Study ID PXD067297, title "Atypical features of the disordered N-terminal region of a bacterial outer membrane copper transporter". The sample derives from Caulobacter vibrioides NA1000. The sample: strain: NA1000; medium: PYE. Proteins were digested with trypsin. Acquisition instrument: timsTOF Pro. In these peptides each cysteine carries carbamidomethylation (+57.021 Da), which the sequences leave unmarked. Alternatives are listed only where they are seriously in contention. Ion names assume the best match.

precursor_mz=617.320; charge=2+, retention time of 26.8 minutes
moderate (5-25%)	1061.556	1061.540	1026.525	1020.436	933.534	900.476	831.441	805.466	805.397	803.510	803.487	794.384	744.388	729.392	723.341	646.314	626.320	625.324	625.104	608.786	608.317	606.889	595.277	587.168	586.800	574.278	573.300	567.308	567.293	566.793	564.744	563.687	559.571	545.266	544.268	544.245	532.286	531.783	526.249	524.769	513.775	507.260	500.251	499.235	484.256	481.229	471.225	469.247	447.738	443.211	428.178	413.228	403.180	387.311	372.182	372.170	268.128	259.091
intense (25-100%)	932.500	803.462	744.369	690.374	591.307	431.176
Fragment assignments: 591.307 y5; 690.374 y6; 803.462 y7; 932.500 y8; 1061.540 y9; 566.793 y10²⁺; 431.176 b4; 744.369 b7; 573.300 y5-H2O; 574.278 y5-NH3; 526.249 b5-H2O; 403.180 a4; 608.317 precursor-H2O²⁺; 259.091 internal EE; 443.211 internal AEEL
Peptide: TAEELVTVTDR
Estimated confidence: 99%
Modifications: none
Molecular formula: C51H88N14O21
Calculated mass: 1232.6248 Da
Intensity explained: 49%
Backbone bonds with an ion: 7 of 10
Order not fixed by the main ion series: V8-R11